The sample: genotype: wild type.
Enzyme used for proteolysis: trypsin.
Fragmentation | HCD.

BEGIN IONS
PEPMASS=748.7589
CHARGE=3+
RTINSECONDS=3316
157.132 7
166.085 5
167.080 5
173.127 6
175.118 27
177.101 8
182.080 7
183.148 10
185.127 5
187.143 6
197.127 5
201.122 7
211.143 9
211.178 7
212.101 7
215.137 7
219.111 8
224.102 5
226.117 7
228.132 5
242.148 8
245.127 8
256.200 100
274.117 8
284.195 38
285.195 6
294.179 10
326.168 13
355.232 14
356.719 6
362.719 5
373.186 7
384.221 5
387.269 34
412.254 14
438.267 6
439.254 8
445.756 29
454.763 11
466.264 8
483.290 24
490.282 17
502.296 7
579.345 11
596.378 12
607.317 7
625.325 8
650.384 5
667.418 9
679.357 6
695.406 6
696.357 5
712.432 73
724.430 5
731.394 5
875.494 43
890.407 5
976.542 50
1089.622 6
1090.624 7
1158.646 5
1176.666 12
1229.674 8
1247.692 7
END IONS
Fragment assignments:
  175.118 y(1) +R
  387.269 y(3) +LV
  502.296 y(4) +D
  712.432 y(6) +PL
  356.719 y(6)^2
  875.494 y(7) +Y
  976.542 y(8) +T
  1089.622 y(9) +L
  1176.666 y(10) +S
  1247.692 y(11) +A
  284.195 b(2) +(+57.02)-LL
  355.232 b(3) +A
  412.254 b(4) +G
  483.290 b(5) +A
  596.378 b(6) +L
  724.430 b(8) +AG
  695.406 y(6)-NH3
  1158.646 y(10)-H2O
  1229.674 y(11)-H2O
  256.200 a(2)
  157.132 LA-CO internal
  173.127 SL-CO internal
  183.148 PL-CO internal
  185.127 LA internal
  187.143 LT-CO internal
  197.127 LT-H2O internal
  201.122 SL internal
  211.143 PL internal
  215.137 LT internal
  242.148 LAG internal
  326.168 PLD internal
  439.254 PLDL internal
  1090.624 y(9) M+1
Proposed peptides:
#1 (+57.02)-LLAGALAGTTAASLTYPLDLVR, 70%
Neutral mass: 2243.255 Da